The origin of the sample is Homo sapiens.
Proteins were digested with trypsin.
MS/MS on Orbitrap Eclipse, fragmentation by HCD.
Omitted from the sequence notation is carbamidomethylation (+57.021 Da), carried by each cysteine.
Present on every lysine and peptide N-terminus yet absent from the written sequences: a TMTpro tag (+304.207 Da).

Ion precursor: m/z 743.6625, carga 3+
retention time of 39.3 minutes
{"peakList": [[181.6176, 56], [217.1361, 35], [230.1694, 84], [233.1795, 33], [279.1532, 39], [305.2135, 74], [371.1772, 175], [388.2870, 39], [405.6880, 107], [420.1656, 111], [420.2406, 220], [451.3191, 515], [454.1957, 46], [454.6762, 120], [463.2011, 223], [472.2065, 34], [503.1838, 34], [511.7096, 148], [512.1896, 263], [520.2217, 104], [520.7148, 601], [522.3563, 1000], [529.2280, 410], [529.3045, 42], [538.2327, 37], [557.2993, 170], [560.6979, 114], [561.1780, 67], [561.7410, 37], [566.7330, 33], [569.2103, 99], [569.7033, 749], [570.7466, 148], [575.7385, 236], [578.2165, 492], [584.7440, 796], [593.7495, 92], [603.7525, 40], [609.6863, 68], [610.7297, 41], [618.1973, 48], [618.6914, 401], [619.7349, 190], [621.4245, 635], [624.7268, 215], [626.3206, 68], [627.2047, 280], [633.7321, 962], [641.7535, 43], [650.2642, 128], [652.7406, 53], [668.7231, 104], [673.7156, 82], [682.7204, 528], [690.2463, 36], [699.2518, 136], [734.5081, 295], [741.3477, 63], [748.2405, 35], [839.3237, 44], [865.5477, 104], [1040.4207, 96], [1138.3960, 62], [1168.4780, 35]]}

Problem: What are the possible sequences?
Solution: DHS(+79.97)DS(+79.97)DDQMLVAK (prob. 99%)

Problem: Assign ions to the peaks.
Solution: 451.3191 = y1, 522.3563 = y2, 621.4245 = y3, 734.5081 = y4, 865.5477 = y5, 420.2406 = b1, 557.2993 = b2, 279.1532 = b2^2, 839.3237 = b4, 420.1656 = b4^2, 561.1780 = b6^2, 618.6914 = b7^2, 682.7204 = b8^2, 748.2405 = b9^2, 626.3206 = b3-98, 741.3477 = b4-98, 371.1772 = b4-98^2, 454.6762 = b5-98^2, 512.1896 = b6-98^2, 1138.3960 = b7-98, 569.7033 = b7-98^2, 609.6863 = b7-18^2, 633.7321 = b8-98^2, 673.7156 = b8-18^2, 699.2518 = b9-98^2, 529.3045 = a2, 305.2135 = cleaved tag

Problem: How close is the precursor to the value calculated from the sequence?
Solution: The theoretical value, m/z 743.6646, yields a relative error of -2.8 ppm.

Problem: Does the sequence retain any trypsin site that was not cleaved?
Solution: None were missed.

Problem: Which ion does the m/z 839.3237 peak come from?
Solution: The ion b4 gives the peak at m/z 839.3237; it corresponds to the first 4 residues (DHSD), charge 1+.